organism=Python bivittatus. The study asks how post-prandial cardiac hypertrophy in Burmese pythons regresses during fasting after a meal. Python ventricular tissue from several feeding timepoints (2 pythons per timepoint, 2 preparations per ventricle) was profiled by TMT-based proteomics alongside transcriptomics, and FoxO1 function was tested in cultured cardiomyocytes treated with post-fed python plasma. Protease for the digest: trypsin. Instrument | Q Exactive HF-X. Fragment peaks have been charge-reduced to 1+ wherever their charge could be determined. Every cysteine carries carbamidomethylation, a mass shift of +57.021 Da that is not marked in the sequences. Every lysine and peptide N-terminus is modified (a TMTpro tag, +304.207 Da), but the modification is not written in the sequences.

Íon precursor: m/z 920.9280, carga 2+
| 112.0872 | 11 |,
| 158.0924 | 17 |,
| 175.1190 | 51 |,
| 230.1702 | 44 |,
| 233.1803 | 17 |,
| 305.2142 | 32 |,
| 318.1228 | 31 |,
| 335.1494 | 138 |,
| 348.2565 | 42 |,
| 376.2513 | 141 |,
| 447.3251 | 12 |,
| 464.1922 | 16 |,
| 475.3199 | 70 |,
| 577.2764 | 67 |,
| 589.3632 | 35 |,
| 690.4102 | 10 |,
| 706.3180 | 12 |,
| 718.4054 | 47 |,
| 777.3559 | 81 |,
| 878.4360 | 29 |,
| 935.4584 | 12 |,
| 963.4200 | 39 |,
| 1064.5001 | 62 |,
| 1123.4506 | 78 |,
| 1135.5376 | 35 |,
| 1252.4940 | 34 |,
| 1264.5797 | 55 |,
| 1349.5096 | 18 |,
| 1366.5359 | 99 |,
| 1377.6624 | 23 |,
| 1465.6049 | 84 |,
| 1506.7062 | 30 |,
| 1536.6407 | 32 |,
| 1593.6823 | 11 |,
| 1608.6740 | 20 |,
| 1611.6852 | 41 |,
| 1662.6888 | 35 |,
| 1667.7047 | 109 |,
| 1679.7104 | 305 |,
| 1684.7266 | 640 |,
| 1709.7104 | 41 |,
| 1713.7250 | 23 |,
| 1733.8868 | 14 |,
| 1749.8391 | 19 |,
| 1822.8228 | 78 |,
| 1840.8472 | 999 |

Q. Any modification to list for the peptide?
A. Negative.

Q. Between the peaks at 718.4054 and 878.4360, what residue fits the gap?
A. The observed gap, 160.0306, agrees with the residue mass of cysteine (C) with carbamidomethylation, 160.0306.

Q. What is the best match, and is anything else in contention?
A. {"AVNECGEAEIECR": 0.99}

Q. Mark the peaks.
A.
ion	m/z
y1	175.12
y2	335.15
y3	464.19
y4	577.28
y5	706.32
y6	777.36
y8	963.42
y9	1123.45
y10	1252.49
y11	1366.54
y12	1465.60
b1	376.25
b2	475.32
b3	589.36
b4	718.41
b5	878.44
b6	935.46
b7	1064.50
b8	1135.54
b9	1264.58
b10	1377.66
b11	1506.71
y1-17	158.09
y2-17	318.12
y11-17	1349.51
a1	348.26
a2	447.33
a4	690.41
p	1840.85
Imm-R-17	112.09
tag ion	305.21

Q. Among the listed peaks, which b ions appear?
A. b1, b2, b3, b4, b5, b6, b7, b8, b9, b10 and b11.

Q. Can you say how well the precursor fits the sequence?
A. The deviation from the calculated m/z of 920.9281 is -0.1 ppm.

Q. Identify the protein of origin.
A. Myosin-binding protein C, cardiac-type (LOC103059827, A0A9F2QZM3), residues 567 to 579.

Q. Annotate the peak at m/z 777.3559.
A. It is y6 at m/z 777.3559: the last 6 residues (AEIECR), charge 1+.